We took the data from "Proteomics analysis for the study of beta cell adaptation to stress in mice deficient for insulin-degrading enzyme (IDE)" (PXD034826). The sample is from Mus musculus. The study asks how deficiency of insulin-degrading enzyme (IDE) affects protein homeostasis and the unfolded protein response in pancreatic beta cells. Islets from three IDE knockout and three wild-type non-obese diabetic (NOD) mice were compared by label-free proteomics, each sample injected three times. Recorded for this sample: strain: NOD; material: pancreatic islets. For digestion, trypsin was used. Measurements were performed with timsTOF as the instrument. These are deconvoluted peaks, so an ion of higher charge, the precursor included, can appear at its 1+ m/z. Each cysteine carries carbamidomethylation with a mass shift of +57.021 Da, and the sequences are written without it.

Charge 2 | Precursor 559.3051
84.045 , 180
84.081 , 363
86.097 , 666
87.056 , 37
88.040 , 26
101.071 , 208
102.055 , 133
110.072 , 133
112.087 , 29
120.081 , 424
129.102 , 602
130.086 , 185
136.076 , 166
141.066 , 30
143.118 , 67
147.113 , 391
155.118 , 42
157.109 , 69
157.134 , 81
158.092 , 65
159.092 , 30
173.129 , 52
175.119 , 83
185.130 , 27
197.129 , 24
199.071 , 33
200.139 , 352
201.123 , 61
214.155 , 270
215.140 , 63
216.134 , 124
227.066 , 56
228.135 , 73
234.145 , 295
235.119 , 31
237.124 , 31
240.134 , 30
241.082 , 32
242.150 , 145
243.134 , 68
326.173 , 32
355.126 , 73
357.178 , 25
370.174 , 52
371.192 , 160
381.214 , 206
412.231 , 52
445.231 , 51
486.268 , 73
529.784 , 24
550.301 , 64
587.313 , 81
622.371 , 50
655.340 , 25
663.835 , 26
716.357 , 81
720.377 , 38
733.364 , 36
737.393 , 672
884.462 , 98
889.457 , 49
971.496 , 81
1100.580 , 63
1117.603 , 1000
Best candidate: RPSAPIDFSK (prob. 0.99)
PTMs: none; Molecular formula: C50H80N14O15; Calculated mass: 1116.5928 Da; Precursor mass error: +2.6 ppm; Bond coverage: 5 of 9; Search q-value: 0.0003; Source protein: LRP chaperone MESD (Mesd, Q9ERE7); Location: 77-86; Taxon: Mus musculus; Observed mass: 1116.596 Da
Peak labels:
84.045 , 180 = ?
84.081 , 363 = K-NH3 immonium
86.097 , 666 = L/I immonium
87.056 , 37 = ?
88.040 , 26 = D immonium
101.071 , 208 = ?
102.055 , 133 = ?
110.072 , 133 = ?
112.087 , 29 = R-NH3 immonium
120.081 , 424 = F immonium
129.102 , 602 = y1-H2O
130.086 , 185 = y1-NH3
136.076 , 166 = ?
141.066 , 30 = ?
143.118 , 67 = ?
147.113 , 391 = y1
155.118 , 42 = ?
157.109 , 69 = ?
157.134 , 81 = ?
158.092 , 65 = ?
159.092 , 30 = ?
173.129 , 52 = ?
175.119 , 83 = ?
185.130 , 27 = ?
197.129 , 24 = ?
199.071 , 33 = ?
200.139 , 352 = ?
201.123 , 61 = ?
214.155 , 270 = ?
215.140 , 63 = ?
216.134 , 124 = y2-H2O
227.066 , 56 = ?
228.135 , 73 = ?
234.145 , 295 = y2
235.119 , 31 = ?
237.124 , 31 = ?
240.134 , 30 = ?
241.082 , 32 = ?
242.150 , 145 = ?
243.134 , 68 = ?
326.173 , 32 = internal-PID
355.126 , 73 = ?
357.178 , 25 = ?
370.174 , 52 = ?
371.192 , 160 = ?
381.214 , 206 = y3
412.231 , 52 = b4
445.231 , 51 = ?
486.268 , 73 = ?
529.784 , 24 = ?
550.301 , 64 = precursor-H2O^2+
587.313 , 81 = ?
622.371 , 50 = b6
655.340 , 25 = ?
663.835 , 26 = ?
716.357 , 81 = ?
720.377 , 38 = ?
733.364 , 36 = ?
737.393 , 672 = b7
884.462 , 98 = b8
889.457 , 49 = ?
971.496 , 81 = b9
1100.580 , 63 = ?
1117.603 , 1000 = precursor